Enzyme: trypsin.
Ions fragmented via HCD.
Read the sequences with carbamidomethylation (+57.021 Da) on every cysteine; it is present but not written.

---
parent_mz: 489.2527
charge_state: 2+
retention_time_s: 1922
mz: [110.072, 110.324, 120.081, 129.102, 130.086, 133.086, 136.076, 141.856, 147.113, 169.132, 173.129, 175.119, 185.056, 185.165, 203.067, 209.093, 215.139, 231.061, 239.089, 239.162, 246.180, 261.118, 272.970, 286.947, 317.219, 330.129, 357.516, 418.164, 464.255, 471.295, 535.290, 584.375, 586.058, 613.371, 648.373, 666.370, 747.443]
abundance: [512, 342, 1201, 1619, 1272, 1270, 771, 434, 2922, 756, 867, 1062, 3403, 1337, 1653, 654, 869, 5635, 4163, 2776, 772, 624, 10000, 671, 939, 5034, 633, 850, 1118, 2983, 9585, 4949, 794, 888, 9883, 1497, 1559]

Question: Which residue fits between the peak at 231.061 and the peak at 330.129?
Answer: It works out to 99.068, which fits valine (V) (residue mass 99.068).

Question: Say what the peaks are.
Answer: 147.113 y1; 246.180 y2; 317.219 y3; 464.255 y4; 535.290 y5; 648.373 y6; 747.443 y7; 231.061 b2; 330.129 b3; 129.102 y1-H2O; 130.086 y1-NH3; 471.295 y5-CH4SO; 584.375 y6-CH4SO; 203.067 a2

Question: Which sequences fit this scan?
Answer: DDVLAM(ox)AVK
Match probability: 99%

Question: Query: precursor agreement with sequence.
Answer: We calculate m/z 489.2522, so the error is +0.9 ppm.

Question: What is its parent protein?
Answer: Zinc finger MYM-type protein 3 (ZMYM3, Q14202), residues 976 to 984.